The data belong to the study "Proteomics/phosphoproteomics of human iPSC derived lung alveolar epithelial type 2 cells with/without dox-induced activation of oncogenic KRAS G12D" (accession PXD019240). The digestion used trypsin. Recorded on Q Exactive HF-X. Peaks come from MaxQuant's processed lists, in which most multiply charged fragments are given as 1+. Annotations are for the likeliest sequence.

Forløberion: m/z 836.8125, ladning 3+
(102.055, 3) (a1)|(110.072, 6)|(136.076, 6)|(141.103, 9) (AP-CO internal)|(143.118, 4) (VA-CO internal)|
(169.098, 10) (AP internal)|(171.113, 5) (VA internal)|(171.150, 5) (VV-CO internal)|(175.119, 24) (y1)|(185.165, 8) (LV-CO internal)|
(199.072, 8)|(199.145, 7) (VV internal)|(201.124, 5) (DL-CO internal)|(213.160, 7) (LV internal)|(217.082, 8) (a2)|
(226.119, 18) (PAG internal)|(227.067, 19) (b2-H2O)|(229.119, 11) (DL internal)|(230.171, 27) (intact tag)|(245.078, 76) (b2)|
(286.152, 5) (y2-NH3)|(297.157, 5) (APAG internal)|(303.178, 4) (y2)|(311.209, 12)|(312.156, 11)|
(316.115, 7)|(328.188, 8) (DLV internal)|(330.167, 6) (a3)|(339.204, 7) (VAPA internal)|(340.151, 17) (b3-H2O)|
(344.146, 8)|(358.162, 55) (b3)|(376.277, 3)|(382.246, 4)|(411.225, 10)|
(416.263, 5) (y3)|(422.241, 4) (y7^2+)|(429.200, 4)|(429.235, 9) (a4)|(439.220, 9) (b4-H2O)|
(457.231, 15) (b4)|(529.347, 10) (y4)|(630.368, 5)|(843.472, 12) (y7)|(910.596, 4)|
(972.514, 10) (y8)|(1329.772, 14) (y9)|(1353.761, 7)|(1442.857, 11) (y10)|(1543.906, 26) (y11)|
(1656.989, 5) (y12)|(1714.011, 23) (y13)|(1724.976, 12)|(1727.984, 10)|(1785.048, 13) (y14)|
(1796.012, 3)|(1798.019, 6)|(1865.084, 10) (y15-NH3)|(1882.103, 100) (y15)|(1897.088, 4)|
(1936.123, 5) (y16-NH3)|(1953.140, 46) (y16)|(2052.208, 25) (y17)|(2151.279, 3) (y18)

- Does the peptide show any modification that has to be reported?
  Yes, record a TMT 6/10/11-plex tag on K13.

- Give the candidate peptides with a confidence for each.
  EDLVVAPAGITLK(+229.16)EANEILQR, near certain

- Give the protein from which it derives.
  Inosine-5'-monophosphate dehydrogenase 2 (IMPDH2, P12268), residues 183 to 203.